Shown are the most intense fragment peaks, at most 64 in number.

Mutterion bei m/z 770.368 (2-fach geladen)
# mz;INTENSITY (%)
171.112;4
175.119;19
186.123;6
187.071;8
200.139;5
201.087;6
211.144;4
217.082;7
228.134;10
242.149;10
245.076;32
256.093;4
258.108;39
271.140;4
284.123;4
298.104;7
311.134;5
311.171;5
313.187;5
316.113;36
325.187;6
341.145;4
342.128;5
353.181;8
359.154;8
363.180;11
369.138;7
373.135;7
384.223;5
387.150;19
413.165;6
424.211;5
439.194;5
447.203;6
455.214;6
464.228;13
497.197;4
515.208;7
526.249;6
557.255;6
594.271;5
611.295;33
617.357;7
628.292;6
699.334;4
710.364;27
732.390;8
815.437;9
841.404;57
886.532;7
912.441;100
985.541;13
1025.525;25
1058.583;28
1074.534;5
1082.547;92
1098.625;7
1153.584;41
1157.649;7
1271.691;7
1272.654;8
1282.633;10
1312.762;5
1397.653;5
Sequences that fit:
1. AADEAGLAMVFTGMR 99%
Calculated mass: 1538.7221 Da; Protein match: Bifunctional purine biosynthesis protein PurH (purH, Q5LN38); Residues: 511-525
Assigned peaks: GL internal = 171.112; y1 = 175.119; AD internal = 187.071; EA internal = 201.087; DE-CO internal = 217.082; AGL internal = 242.149; DE internal = 245.076; b3 = 258.108; ADE-H2O internal = 298.104; AGLA internal = 313.187; ADE internal = 316.113; a4 = 359.154; y3 = 363.180; b4-H2O = 369.138; DEAG internal = 373.135; b4 = 387.150; y4-NH3 = 447.203; y4 = 464.228; b6-H2O = 497.197; b6 = 515.208; y5-NH3 = 594.271; y5 = 611.295; b7 = 628.292; b8 = 699.334; y6 = 710.364; y7 = 841.404; y8 = 912.441; y9 = 1025.525; y10 = 1082.547; y11 = 1153.584; y12 = 1282.633; y13 = 1397.653
Further peaks fit a co-eluting peptide: GVINVGDSIEIVGIR [z=2] - b4 = 384.223; y8 = 886.532; y10 = 1058.583; y11 = 1157.649; y12 = 1271.691

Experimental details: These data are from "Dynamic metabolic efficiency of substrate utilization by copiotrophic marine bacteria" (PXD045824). The study covers Alteromonas macleodii and Ruegeria pomeroyi DSS-3. Recorded for this sample: strain: DSS-3; material: cells; medium: acetate. enzyme=trypsin. Tandem mass spectra were obtained on Orbitrap Fusion.